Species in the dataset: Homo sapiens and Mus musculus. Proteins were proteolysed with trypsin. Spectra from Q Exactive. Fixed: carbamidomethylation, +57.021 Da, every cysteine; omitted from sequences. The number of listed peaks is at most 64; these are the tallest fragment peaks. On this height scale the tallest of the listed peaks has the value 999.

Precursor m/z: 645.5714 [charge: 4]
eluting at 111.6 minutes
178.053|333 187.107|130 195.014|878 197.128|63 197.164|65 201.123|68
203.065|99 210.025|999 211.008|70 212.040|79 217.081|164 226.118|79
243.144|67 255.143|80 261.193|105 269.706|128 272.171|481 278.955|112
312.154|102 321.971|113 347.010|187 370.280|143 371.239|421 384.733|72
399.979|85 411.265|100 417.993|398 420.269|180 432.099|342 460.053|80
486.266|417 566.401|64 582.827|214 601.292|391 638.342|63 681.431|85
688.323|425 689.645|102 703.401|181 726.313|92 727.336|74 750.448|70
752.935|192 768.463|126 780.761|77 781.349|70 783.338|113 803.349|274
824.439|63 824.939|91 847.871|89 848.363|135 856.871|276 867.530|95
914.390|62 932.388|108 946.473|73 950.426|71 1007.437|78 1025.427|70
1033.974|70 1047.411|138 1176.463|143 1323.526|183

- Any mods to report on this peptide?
  No.

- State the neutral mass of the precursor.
  2578.256 Da, obtained as 4 × (m/z − 1.00728).

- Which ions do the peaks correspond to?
  272.171,y2 +PR
371.239,y3 +V
486.266,y4 +D
601.292,y5 +D
688.323,y6 +S
803.349,y7 +D
932.388,y8 +E
1047.411,y9 +D
1176.463,y10 +E
1323.526,y11 +F
726.313,y12++ +K
783.338,y13++ +N
856.871,y14++ +F
1007.437,y17++ +DSV
370.280,b3 +KKL
566.401,b5 +PV
681.431,b6 +D
768.463,b7 +S
384.733,b7++
867.530,b8 +V
824.439,b14++
946.473,b16++ +ED
255.143,y2-NH3
914.390,y8-H2O
847.871,y14-H2O++
848.363,y14-NH3++
750.448,b7-H2O
187.107,int(SV)
197.128,int(PV)
203.065,int(DS)
243.144,int(NK)
312.154,int(PVD)
824.939,b14++ M+1

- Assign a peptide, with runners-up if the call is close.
  KKLPVDSVFNKFEDEDSDDVPR [secure]

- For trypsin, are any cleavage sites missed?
  The number of missed sites is 3: after K1, K2 and K11.

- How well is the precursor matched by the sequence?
  The calculated value is m/z 645.5711, and the resulting error is +0.5 ppm.